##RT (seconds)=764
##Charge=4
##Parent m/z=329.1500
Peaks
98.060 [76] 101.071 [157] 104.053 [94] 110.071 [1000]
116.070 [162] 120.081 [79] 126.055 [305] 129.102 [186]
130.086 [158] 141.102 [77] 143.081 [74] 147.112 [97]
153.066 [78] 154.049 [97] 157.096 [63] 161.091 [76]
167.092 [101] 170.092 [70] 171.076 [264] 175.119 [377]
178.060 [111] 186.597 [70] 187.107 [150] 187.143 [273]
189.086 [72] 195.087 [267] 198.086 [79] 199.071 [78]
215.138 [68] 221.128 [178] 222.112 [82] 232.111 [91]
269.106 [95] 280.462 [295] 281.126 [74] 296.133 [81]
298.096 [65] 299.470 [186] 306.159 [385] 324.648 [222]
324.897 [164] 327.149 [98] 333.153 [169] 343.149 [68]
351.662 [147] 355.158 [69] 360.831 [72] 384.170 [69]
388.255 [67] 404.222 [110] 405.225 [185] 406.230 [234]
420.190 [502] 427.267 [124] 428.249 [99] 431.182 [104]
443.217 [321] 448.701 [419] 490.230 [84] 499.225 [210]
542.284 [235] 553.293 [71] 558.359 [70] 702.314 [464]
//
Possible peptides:
  QSTTGHC(cam)VHMR, 99%
Elemental formula: C51H84N20O17S2; Calculated mass: 1312.5765 Da; Error: -4.2 ppm; Explained intensity: 63%; Cleavages seen: 8 of 10; Order not fixed by the main ion series: Q1-T3
Marked peaks:
110.071	immonium H
420.190	y6++
702.314	y5
448.701	y7++
306.159	y2
175.119	y1
443.217	y3
280.462	y6+++
195.087	internal GH
171.076	internal ST-H2O
542.284	y4
324.648	parent-H2O++++
499.225	y8++
299.470	y7+++
333.153	y8+++
324.897	parent-NH3++++
101.071	a1
351.662	y5++
167.092	internal GH-CO
269.106	internal HM
104.053	immonium M
222.112	y3++
296.133	internal TGH
198.086	b2-H2O
199.071	b2-NH3
161.091	internal ST-CO
189.086	internal ST
343.149	y5-NH3++
298.096	internal HC(cam)

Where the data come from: The sample is from Homo sapiens. Sample conditions: strain: K562; treatment: none (nuclear proteome); extract: nuclear extract, FASP digest; method: label-free, UPS2 spike-in. Precursors were fragmented using HCD.